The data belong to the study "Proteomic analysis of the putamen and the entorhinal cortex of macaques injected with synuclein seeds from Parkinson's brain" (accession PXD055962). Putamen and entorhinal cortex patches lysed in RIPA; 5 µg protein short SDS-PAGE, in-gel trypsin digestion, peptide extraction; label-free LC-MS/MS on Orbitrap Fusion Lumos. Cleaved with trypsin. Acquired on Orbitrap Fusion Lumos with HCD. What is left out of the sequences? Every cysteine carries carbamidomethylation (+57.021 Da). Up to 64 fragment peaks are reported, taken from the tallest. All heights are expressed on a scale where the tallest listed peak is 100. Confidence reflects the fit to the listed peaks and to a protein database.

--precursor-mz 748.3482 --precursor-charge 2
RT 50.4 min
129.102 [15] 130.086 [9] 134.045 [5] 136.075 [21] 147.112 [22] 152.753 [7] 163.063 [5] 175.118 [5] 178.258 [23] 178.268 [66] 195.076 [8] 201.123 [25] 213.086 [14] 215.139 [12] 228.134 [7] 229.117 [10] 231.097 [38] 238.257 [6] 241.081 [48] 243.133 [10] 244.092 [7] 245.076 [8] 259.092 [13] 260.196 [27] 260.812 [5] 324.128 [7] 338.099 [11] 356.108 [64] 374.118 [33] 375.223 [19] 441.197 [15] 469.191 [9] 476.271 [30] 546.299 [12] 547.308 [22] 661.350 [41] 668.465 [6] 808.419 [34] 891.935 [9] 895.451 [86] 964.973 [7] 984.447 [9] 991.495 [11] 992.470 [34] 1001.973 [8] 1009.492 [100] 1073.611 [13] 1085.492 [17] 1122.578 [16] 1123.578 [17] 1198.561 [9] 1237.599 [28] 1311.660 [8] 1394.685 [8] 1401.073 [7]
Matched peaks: 147.11 y1 +K, 260.20 y2 +L, 375.22 y3 +D, 476.27 y4 +T, 547.31 y5 +A, 661.35 y6 +N, 808.42 y7 +F, 895.45 y8 +S, 1009.49 y9 +N, 1122.58 y10 +L, 1237.60 y11 +D, 259.09 b2 +EE, 374.12 b3 +D, 129.10 y1-H2O, 130.09 y1-NH3, 992.47 y9-NH3, 241.08 b2-H2O, 356.11 b3-H2O, 469.19 b4-H2O, 231.10 a2, 201.12 internal-DL-CO, 228.13 internal-LN, 229.12 internal-DL, 245.08 internal-ED, 1123.58 y10+i
Likeliest peptide: EEDLNSFNATDLK
Confidence: 99%
Backbone bonds with an ion: 11 of 12
Protein: Leukotriene A(4) hydrolase (LTA4H, A0A8I5NWJ3)
Position in protein: 481-493